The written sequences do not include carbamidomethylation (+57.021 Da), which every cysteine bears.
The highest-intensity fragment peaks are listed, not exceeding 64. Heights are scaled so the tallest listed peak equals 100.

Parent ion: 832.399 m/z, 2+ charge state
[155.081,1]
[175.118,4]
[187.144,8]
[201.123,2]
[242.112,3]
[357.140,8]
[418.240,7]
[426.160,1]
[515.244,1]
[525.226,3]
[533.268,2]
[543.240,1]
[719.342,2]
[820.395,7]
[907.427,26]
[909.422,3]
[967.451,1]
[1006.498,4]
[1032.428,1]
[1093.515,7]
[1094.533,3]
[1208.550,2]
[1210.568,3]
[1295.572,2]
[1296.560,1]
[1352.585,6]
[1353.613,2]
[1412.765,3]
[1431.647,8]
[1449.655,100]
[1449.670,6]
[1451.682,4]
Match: TLPGSDSVSTWDGSVR
Chance of being right: 99%
Alternative assignments: -
Chemical formula: C70H110N20O27
Share of listed intensity explained: 85%
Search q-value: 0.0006
Cleavage: one end was not made by the enzyme
Residues whose order the peaks leave open: T1-L2, G13-V15
What each peak is:
[155.081,1] = internal PG
[175.118,4] = y1
[187.144,8] = a2
[201.123,2] = ?
[242.112,3] = internal PGS
[357.140,8] = internal PGSD
[418.240,7] = y4
[426.160,1] = ?
[515.244,1] = ?
[525.226,3] = ?
[533.268,2] = y5
[543.240,1] = internal PGSDSV
[719.342,2] = y6
[820.395,7] = y7
[907.427,26] = y8
[909.422,3] = ?
[967.451,1] = ?
[1006.498,4] = y9
[1032.428,1] = ?
[1093.515,7] = y10
[1094.533,3] = ?
[1208.550,2] = y11
[1210.568,3] = ?
[1295.572,2] = y12
[1296.560,1] = ?
[1352.585,6] = y13
[1353.613,2] = ?
[1412.765,3] = ?
[1431.647,8] = y14-18
[1449.655,100] = y14
[1449.670,6] = ?
[1451.682,4] = ?

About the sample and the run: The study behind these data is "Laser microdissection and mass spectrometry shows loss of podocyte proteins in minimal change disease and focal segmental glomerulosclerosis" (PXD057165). This sample is of Homo sapiens origin. Experimental condition: material: kidney glomeruli (laser-microdissected, FFPE biopsy); clinical group: control (time zero kidney transplant). Enzyme: trypsin. Instrument for these spectra: Q Exactive.